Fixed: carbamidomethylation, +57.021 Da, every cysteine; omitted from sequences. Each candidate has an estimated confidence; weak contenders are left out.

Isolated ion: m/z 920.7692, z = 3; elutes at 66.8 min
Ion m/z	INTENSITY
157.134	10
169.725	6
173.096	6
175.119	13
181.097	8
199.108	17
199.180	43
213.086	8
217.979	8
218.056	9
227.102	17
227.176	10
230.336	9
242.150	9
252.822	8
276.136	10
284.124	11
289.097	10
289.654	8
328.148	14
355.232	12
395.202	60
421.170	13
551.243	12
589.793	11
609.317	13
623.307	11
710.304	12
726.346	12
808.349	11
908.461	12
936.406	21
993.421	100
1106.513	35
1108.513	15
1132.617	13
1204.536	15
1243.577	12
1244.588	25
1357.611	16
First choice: LLQPETVESMFQNHIGPEAEDGYR - 90%
Mods: none; Mass error: -0.1 ppm; Explained intensity: 64%; Bonds covered: 10 of 23; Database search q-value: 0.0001; Taxon: Madurella mycetomatis; Neutral mass: 2759.286 Da
Matched peaks: 175.119 is y1, 199.108 is PE-CO internal, 199.180 is a2, 227.102 is PE internal, 227.176 is b2, 242.150 is LQ internal, 276.136 is FQ internal, 284.124 is GPE internal, 328.148 is PET internal, 355.232 is b3, 395.202 is y3, 710.304 is y6, 808.349 is y14-NH3^2+, 936.406 is y8, 993.421 is y9, 1106.513 is y10, 1243.577 is y11, 1357.611 is y12

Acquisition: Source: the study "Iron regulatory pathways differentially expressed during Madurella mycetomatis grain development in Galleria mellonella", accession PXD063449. Sample species: Madurella mycetomatis. The sample: strain: MM55; material: mycelia; treatment: iron limitation; time: 7 days; medium: iron-deplete yeast nitrogen base with glucose and glutamine, pH 6.5; extract: SDS lysate, FASP tryptic digest. The peptides result from digestion with trypsin. Instrument: Q Exactive, HCD.